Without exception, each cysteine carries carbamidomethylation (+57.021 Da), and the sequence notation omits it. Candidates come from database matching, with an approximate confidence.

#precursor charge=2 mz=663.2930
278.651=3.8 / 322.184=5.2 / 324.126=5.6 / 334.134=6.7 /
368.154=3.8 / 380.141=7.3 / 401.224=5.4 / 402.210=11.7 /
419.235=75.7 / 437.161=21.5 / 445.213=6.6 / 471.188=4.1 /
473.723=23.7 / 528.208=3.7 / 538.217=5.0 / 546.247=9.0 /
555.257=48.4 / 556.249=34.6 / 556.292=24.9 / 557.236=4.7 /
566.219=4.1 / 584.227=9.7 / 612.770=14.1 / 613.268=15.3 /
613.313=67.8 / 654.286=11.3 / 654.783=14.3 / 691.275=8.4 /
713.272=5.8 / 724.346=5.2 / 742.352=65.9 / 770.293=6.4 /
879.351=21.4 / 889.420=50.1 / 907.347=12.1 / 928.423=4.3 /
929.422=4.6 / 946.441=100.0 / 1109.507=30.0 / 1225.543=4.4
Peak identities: {"322.184": "y2 +FR", "419.235": "y3 +P", "556.292": "y4 +H", "613.313": "y5 +G", "742.352": "y6 +E", "889.420": "y7 +F", "445.213": "y7++", "946.441": "y8 +G", "473.723": "y8++", "1109.507": "y9 +Y", "555.257": "y9++", "612.770": "y10++ +D", "380.141": "b3 +TDY", "437.161": "b4 +G", "584.227": "b5 +F", "713.272": "b6 +E", "770.293": "b7 +G", "907.347": "b8 +H", "401.224": "y3-H2O", "402.210": "y3-NH3", "724.346": "y6-H2O", "928.423": "y8-H2O", "929.422": "y8-NH3", "546.247": "y9-H2O++", "566.219": "b5-H2O", "879.351": "a8", "654.286": "precursor-H2O++", "654.783": "precursor-NH3++", "324.126": "int EGH", "334.134": "int GFE", "368.154": "int YGF", "613.268": "y10++ 13C"}
First choice: TDYGFEGHPFR
Est. probability: 99%
Alternatives: none
PTMs: none
Mass error: -9.2 ppm
Explained intensity: 91%
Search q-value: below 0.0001
Residues the ladder does not order: F10-R11

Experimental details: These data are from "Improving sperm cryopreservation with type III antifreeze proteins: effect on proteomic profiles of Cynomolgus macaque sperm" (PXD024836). Conditions of this sample: organism: Macaca fascicularis; material: sperm. Protein cleavage by trypsin. Source instrument: timsTOF Pro.